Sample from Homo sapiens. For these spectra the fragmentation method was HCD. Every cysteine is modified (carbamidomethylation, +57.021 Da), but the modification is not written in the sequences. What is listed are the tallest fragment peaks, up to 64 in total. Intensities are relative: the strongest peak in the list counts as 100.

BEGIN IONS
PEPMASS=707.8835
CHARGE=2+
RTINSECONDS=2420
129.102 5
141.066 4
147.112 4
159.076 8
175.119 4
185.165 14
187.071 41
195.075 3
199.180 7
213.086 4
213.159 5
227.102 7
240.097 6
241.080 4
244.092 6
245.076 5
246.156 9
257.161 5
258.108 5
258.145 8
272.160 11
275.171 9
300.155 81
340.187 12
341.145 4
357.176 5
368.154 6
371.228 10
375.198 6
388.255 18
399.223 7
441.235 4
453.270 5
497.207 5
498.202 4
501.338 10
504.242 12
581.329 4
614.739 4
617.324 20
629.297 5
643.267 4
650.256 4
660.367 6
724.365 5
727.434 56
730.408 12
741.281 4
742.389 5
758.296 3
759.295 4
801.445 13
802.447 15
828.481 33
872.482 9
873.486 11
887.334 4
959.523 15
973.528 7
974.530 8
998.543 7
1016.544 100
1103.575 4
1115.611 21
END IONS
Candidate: GELVGMTPEIIQK
Estimated probability: 99%
Modifications: none | Formula: C62H107N15O20S | Mass error: -0.9 ppm | Share of listed intensity explained: 66% | Bond coverage: 10 of 12 | Order not shown by the fragments: G1-E2, P8-E9
Fragment matches: 129.102: y1-H2O, 147.112: y1, 159.076: a2, 185.165: internal LV-CO, 187.071: b2, 213.159: internal LV, 227.102: internal PE, 257.161: y2-H2O, 258.145: y2-NH3, 272.160: a3, 275.171: y2, 300.155: b3, 340.187: internal PEI, 371.228: y3-NH3, 388.255: y3, 399.223: b4, 441.235: internal TPEI, 453.270: internal PEII, 501.338: y4, 581.329: internal PEIIQ, 727.434: y6, 828.481: y7, 959.523: y8, 1016.544: y9, 1115.611: y10
Further peaks fit a co-eluting peptide: QQQEEDEQETAALLEEAR, charge 3, m/z 706.33; its peaks: 175.119: y1, 246.156: y2, 375.198: y3, 504.242: y4, 617.324: y5, 643.267: b5, 730.408: y6, 758.296: b6, 801.445: y7, 872.482: y8, 887.334: b7, 973.528: y9